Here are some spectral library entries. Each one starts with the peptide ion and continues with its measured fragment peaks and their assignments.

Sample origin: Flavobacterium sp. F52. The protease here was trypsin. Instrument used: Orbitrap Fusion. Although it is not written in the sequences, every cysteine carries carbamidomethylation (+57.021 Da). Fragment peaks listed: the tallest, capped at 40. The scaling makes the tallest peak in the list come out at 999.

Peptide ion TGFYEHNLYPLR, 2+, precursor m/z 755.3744
306.148 205 b3
385.256 738 y3
441.216 102
456.756 269 y7(2+)
458.260 143
469.206 160 b4
521.278 230 y8(2+)
542.308 110
548.317 548 y4
554.236 95
598.251 357 b5
602.804 256 y9(2+)
603.310 316 y9(2+)+i
632.811 85
643.341 89
650.330 84
661.398 119 y5
662.401 140
668.328 99 b11(2+)
676.341 506 y10(2+)
700.843 95
704.856 255 y11(2+)
707.308 128 a6
719.354 103
732.873 91
733.374 108
735.307 417 b6
746.363 430 prec-H2O(2+)
746.863 804 prec-NH3(2+)
757.433 104
758.373 140
775.442 999 y6
821.465 98
849.351 242 b7
912.500 554 y7
1041.545 215 y8
1042.544 275 y8+i
1125.494 125 b9
1205.607 100
1205.622 145
Conf.: 0.99

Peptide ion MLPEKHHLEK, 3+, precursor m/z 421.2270
217.142 85
227.105 28
258.147 36 y2-H2O
276.153 38 y2
332.183 26 y5(2+)
339.858 45
355.192 32
357.706 32
370.202 25
377.195 48
389.237 29 y3
390.239 30
393.546 25
436.221 54
445.227 27
451.737 32
460.747 42 y7(2+)
461.253 54
474.244 72
491.766 40
493.269 24
500.267 58 y8-H2O(2+)
500.767 76 y8-NH3(2+)
509.275 999 y8(2+)
526.295 105 y4
565.816 48 y9(2+)
566.322 52 y9(2+)+i
602.343 23
629.316 75 int(PEKHH)
645.346 46 y5-H2O
663.354 193 y5
673.337 28
714.399 42
742.398 52 int(PEKHHL)
774.388 35
791.453 116 y6
792.403 29
871.440 51
889.443 24
920.497 99 y7
Conf.: 0.99

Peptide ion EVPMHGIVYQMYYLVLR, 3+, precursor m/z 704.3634
366.157 80 int(PMH)
387.269 170 y3
413.749 125 y6(2+)
463.729 90
499.764 87
500.353 478 y4
508.270 100
534.290 190
536.263 108 int(PMHGI)
558.363 102
577.783 293 b10(2+)
616.816 125
634.300 85 b11-H2O(2+)
635.328 115 int(PMHGIV)
663.418 999 y5
677.653 89
690.414 114
692.306 86
692.408 84
746.396 102
764.373 208 b7
766.362 86
798.389 174
804.899 131
818.929 120
826.480 722 y6
845.426 199 b8-H2O
847.437 106
863.440 236 b8
865.447 175
879.924 80
887.449 98
926.455 175
942.000 201 y15(2+)
942.987 161
943.062 99
957.523 346 y7
979.973 83
1026.499 140 b9
1154.584 84 b10
Conf.: 0.99

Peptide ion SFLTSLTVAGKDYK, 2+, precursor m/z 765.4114
235.108 158 b2
322.199 129
342.217 99
348.194 384 b3
355.238 95
423.252 82
449.240 213 b4
450.242 255
504.773 119
518.258 153 b5-H2O
532.797 95
537.278 82
541.294 121 y10(2+)
582.818 121 y11-H2O(2+)
591.818 657 y11(2+)
592.829 85
596.818 143
610.316 557 y5
613.349 134
631.340 197 b6-H2O
648.365 483 y12(2+)
649.851 90
681.353 704 y6
685.385 138
690.390 94
695.286 88
700.378 88
735.928 95
756.404 155 prec-H2O(2+)
756.909 199 prec-NH3(2+)
757.409 243 prec-NH3(2+)+i
757.539 95
780.422 357 y7
831.449 191 b8-H2O
873.476 85
881.472 999 y8
994.541 220 y9
1081.578 303 y10
1182.636 521 y11
1295.729 83 y12
Conf.: 0.99

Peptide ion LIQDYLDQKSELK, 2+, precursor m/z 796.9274
199.184 54 a2
260.195 59 y2
260.209 65
355.234 100 b3
357.176 80 int(IQD)
470.261 142 b4
471.258 98
476.271 65 y4
485.260 56
520.240 133 int(IQDY)
556.777 59
557.271 81
562.302 97 y9(2+)
569.298 63
604.362 110 y5
605.330 126 a5
626.293 54
633.326 130 b5
635.326 77
666.331 93
674.839 274 y11-H2O(2+)
675.331 597 y11-NH3(2+)
677.834 127
683.845 769 y11(2+)
732.420 204 y6
740.385 344 y12(2+)
740.887 361 y12(2+)+i
787.925 120 prec-H2O(2+)
788.413 117 prec-NH3(2+)
789.893 137
790.401 182
798.546 183
798.551 197
798.899 999
847.451 431 y7
885.412 72
960.534 257 y8
1123.602 54 y9
1238.628 165 y10
1366.666 60 y11
Conf.: 0.99